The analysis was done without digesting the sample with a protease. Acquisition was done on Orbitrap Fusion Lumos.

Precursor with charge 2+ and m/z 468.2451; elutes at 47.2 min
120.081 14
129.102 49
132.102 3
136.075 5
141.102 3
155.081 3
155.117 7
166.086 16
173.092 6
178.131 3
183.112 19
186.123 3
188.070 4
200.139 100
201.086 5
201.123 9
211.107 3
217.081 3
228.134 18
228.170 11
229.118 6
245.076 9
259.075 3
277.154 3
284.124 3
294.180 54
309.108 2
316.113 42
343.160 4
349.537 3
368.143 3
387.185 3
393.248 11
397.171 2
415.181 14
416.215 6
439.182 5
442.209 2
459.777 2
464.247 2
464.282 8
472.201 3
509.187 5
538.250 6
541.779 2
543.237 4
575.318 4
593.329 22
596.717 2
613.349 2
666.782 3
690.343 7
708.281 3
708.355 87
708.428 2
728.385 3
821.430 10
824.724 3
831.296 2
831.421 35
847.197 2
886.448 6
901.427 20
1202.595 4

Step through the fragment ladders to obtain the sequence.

Charge 2+ and m/z 468.2451 put the neutral mass of the precursor at 934.476 Da.

Here is the y series, read from the C-terminus and starting from water plus a proton (19.018):
y1 166.086: +147.068 = F
y2 294.180: +128.094 = K
y3 393.248: +99.068 = V
y4 464.282: +71.034 = A
y5 593.329: +129.047 = E
y6 708.355: +115.026 = D
y7 821.430: +113.075 = L/I
Taking the last y ion from MH+ leaves 114.05 = N

For the b series, read from the N-terminus and start from a proton (1.007):
b2 228.134: +227.127 = a gap that fits A + R, or L/I + N, or Q + V (order open)
b3 343.160: +115.026 = D
b4 472.201: +129.041 = E
b5 543.237: +71.036 = A
From the last b ion to the whole peptide (MH+, less water): 374.24 = residues left unassigned

The peptide matched here is NLDEAVKF; its mass is calculated as 934.476 Da. The steps do not tell L from I, so the letters chosen there are not shown by the ladders.

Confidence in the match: very strong, 99%
Annotation:
| m/z | ion |
|---|---|
| 166.09 | y1 |
| 294.18 | y2 |
| 393.25 | y3 |
| 464.28 | y4 |
| 593.33 | y5 |
| 708.36 | y6 |
| 821.43 | y7 |
| 228.13 | b2 |
| 343.16 | b3 |
| 472.20 | b4 |
| 543.24 | b5 |
| 277.15 | y2-NH3 |
| 575.32 | y5-H2O |
| 690.34 | y6-H2O |
| 211.11 | b2-NH3 |
| 200.14 | a2 |
| 173.09 | internal EA-CO |
| 201.09 | internal EA |
| 201.12 | internal LD-CO |
| 217.08 | internal DE-CO |
| 228.17 | internal VK |
| 229.12 | internal LD |
| 245.08 | internal DE |
| 316.11 | internal DEA |
| 415.18 | internal DEAV |
| 120.08 | F immonium |